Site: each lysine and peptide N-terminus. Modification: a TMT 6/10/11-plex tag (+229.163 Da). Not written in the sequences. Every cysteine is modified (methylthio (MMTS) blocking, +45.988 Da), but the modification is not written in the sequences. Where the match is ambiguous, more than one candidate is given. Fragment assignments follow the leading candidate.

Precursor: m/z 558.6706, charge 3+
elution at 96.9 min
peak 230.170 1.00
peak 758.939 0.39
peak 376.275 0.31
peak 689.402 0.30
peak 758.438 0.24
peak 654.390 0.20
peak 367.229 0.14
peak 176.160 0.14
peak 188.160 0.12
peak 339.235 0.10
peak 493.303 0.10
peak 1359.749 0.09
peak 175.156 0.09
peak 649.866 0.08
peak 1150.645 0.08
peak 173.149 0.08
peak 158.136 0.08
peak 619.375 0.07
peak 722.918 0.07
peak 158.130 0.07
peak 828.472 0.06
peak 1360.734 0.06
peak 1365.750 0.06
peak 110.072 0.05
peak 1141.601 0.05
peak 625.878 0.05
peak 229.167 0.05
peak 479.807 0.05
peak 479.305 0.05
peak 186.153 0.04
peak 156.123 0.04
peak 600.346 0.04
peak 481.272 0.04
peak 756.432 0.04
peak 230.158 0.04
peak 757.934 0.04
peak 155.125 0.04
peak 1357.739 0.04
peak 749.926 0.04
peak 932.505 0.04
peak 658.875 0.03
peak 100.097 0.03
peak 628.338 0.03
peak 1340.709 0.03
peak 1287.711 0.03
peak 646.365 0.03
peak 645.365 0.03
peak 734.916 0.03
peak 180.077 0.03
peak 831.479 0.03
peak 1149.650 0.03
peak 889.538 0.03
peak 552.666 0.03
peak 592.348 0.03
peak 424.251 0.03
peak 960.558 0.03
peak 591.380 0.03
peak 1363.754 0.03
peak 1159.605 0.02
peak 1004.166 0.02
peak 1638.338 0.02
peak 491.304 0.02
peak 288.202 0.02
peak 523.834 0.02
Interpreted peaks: 376.28 y(1)+, 491.30 y(2)+, 592.35 y(3)+, 689.40 y(4)+, 523.83 y(5)++, 625.88 y(7)++, 654.39 y(8)++, 367.23 b(1)+, 424.25 b(2)+, 481.27 b(3)+, 628.34 b(4)+, 493.30 b(5)++, 649.87 b(8)++, 339.24 a(1)+, 600.35 a(4)+, 552.67 p-H2O+++, 619.38 internal GGFK, 110.07 immonium H, 230.17 whole tag
What it could be:
#1 HGGFKPTDK	very high, 99%
Calculated mass: 1672.9869 Da
Precursor mass error: +1.8 ppm
Matched intensity: 50%
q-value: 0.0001
Protein: Creatine kinase M-type (CKM, P00563)
Residues: 97-105
Protein's organism: Oryctolagus cuniculus
Measured neutral mass: 1672.990 Da

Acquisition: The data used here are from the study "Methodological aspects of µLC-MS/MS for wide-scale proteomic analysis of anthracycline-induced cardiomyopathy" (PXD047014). Derived from Oryctolagus cuniculus. Sample details: strain: New Zealand White; material: left ventricular myocardium; tmt channels: daunorubicin-treated and saline control, 3 animals each. The sample was digested using trypsin. Setup: Q Exactive, HCD.